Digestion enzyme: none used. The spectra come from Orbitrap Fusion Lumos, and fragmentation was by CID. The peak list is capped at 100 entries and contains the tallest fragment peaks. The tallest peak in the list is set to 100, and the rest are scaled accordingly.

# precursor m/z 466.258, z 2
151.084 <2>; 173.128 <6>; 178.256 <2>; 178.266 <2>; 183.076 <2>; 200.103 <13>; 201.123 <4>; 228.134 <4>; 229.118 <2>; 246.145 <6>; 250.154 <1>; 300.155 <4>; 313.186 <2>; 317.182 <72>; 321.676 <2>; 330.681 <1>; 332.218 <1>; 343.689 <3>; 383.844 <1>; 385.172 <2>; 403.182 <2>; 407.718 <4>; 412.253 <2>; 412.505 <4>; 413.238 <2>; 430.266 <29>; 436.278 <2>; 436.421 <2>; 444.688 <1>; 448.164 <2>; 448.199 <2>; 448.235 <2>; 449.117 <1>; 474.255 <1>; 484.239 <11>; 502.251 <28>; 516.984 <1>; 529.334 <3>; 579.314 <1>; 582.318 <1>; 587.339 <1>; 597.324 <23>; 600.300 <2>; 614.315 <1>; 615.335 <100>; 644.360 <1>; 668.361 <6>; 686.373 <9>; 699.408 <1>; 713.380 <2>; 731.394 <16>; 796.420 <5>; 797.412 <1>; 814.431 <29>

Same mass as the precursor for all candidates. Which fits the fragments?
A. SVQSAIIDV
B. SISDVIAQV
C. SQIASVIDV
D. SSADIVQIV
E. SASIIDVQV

The answer is SISDVIAQV, option B. Matches (b and y ions) = 2 for A, 12 for B, 2 for C, 1 for D and 3 for E.

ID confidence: near certain
Matched peaks: 246.145 y2 | 317.182 y3 | 430.266 y4 | 529.334 y5 | 644.360 y6 | 731.394 y7 | 201.123 b2 | 403.182 b4 | 502.251 b5 | 615.335 b6 | 686.373 b7 | 814.431 b8 | 228.134 y2-H2O | 229.118 y2-NH3 | 300.155 y3-NH3 | 412.253 y4-H2O | 413.238 y4-NH3 | 713.380 y7-H2O | 385.172 b4-H2O | 484.239 b5-H2O | 597.324 b6-H2O | 668.361 b7-H2O | 796.420 b8-H2O | 173.128 a2 | 474.255 a5 | 587.339 a6 | 200.103 int. AQ | 313.186 int. IAQ